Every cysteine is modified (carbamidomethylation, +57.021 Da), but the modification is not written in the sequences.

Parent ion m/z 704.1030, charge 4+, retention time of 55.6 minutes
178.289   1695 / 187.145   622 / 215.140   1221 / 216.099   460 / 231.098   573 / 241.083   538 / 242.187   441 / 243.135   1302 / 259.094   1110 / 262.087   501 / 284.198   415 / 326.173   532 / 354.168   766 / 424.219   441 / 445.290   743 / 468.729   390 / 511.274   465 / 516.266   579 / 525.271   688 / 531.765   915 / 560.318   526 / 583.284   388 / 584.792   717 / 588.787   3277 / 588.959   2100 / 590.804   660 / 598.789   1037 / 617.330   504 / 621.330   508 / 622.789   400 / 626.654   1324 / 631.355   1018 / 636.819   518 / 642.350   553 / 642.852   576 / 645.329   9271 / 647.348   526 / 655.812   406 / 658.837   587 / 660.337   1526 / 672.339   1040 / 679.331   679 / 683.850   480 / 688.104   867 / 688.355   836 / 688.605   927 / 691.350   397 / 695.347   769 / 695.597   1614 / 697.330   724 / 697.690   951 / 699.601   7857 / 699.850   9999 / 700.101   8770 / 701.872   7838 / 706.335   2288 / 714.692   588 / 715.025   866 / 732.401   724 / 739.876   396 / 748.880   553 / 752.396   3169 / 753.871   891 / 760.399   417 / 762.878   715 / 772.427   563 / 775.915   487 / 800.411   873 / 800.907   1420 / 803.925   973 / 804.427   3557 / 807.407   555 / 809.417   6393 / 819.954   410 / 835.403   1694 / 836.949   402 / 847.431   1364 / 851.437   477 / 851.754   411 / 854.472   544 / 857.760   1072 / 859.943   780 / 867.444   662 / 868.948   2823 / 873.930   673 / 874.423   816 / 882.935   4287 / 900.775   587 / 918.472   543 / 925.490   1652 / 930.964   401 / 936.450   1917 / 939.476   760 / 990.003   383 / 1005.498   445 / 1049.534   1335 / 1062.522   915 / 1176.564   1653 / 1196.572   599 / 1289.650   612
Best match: IEKDWYTLM[+15.9949]NTIINGSASEADAARK (0.99)
Mods: oxidation on M9
Calculated monoisotopic mass: 2812.3702 Da
Protein: Stringent starvation protein A (sspA, P0ACA5)
Location: 106-130
Taxon: Escherichia coli
Precursor neutral mass: 2812.383 Da
Fragment ions:
precursor-NH3++++: 699.85
y13++: 645.33
precursor-NH3++++ isotope: 700.10
precursor-H2O++++: 699.60
y14++: 701.87
y16++: 809.42
y17++: 882.94
y12++: 588.79
y15++: 752.40
b11++: 706.34
y17+++: 588.96
b7: 936.45
b6: 835.40
y12: 1176.56
y19+++: 660.34
y16-NH3++: 800.91
y8: 847.43
b8: 1049.53
y18+++: 626.65
b2: 243.14
a2: 215.14
y23+++: 857.76
b5: 672.34
b9++: 598.79
y6: 631.36
precursor-CH4SO++++ 2nd isotope: 688.61
y11++: 531.77
y11: 1062.52
b12-H2O++: 753.87
y16-H2O++: 800.41
precursor-CH4SO++++: 688.10
y20+++ isotope: 715.03
precursor-CH4SO++++ isotope: 688.36
y17-NH3++: 874.42
y18++: 939.48
y4: 445.29
b11-H2O++: 697.33
b12++: 762.88
b8++: 525.27
y17-H2O++: 873.93
b14-H2O++: 867.44
y13: 1289.65
b9: 1196.57
y20+++: 714.69
y24+++: 900.78
b8-H2O++: 516.27
a6: 807.41
y9: 918.47
y5: 560.32
y13-NH3++: 636.82
internal M[+15.9949]N: 262.09
internal NT: 216.10
y10: 1005.50
y8++: 424.22
y7: 760.40
b10++: 655.81
y18-NH3++: 930.96
b7++: 468.73
y19++: 990.00

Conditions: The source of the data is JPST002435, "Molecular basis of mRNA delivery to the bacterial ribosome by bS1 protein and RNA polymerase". The sample was obtained from Escherichia coli. Sample details: fraction: peptide SEC fraction 8. The proteins were cleaved with trypsin. How were the spectra acquired? On Orbitrap Fusion Lumos, using HCD.